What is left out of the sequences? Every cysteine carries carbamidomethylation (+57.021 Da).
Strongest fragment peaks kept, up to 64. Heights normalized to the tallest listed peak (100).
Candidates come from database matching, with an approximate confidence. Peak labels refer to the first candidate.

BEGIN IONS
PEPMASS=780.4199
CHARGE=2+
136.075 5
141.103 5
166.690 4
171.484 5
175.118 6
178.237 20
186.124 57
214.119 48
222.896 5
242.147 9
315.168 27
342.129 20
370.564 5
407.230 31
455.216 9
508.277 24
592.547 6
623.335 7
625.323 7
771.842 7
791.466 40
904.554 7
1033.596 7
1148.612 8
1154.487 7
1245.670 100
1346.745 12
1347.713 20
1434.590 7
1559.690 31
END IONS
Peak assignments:
407.230 → y3 +PYK
508.277 → y4 +T
791.466 → y7 +GII
904.554 → y8 +I
1033.596 → y9 +E
1148.612 → y10 +D
1245.670 → y11 +P
623.335 → y11^2
1346.745 → y12 +T
214.119 → b2 +NV
315.168 → b3 +T
186.124 → a2
342.129 → int. PDE
455.216 → int. PDEI
625.323 → int. PDEIGI
136.075 → imm. Y
Best match: NVTPDEIGIITPYK (secure)
PTMs: none
Molecular formula: C71H114N16O23
Calculated monoisotopic mass: 1558.8243 Da
Matched intensity: 75%
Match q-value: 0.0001
Protein match: RNA helicase (LOC113496546, A0A7E5VTD7)
Taxon: Trichoplusia ni
Measured neutral mass: 1558.825 Da
Stretches of unproven order: N1-V2, G8-I10, P12-K14

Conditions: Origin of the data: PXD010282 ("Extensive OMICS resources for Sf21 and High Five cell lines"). Species in the dataset: Spodoptera frugiperda and Trichoplusia ni. Sample details: strain: High Five; material: cells; extract: tryptic peptides, high pH reversed-phase prefractionated; method: MaxQuant Andromeda peak list, HCD FTMS. Cleavage enzyme: trypsin. Processing: isotope clusters collapsed and converted to charge 1; other peaks left as measured.